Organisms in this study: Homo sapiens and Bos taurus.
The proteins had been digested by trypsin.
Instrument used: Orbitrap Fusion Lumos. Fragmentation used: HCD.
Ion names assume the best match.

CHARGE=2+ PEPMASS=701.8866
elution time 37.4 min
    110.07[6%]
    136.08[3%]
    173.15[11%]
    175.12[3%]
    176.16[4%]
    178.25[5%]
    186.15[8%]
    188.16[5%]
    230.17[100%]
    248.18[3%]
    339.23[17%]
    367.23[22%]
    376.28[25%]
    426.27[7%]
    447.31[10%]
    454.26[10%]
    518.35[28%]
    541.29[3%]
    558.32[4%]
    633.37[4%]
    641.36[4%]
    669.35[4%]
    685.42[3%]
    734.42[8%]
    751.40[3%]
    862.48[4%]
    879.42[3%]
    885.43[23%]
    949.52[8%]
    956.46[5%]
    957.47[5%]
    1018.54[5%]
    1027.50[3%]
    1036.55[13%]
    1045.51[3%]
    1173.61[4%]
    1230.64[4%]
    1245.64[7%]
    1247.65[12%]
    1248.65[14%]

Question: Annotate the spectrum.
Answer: 376.28 is y1, 447.31 is y2, 518.35 is y3, 633.37 is y4, 734.42 is y5, 862.48 is y6, 949.52 is y7, 1036.55 is y8, 367.23 is b1, 454.26 is b2, 541.29 is b3, 669.35 is b4, 885.43 is b6, 956.46 is b7, 1027.50 is b8, 1018.54 is y8-H2O, 339.23 is a1, 426.27 is a2, 641.36 is a4, 110.07 is immonium H, 230.17 is tag ion, 957.47 is b7 isotope

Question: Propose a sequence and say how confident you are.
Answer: [TMT6plex]-HSSQTDAAK[TMT6plex]
Estimated probability: 99%

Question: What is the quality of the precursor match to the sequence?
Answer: -2.2 ppm, based on a calculated m/z of 701.8882.

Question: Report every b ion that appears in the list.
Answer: b1, b2, b3, b4, b6, b7 and b8.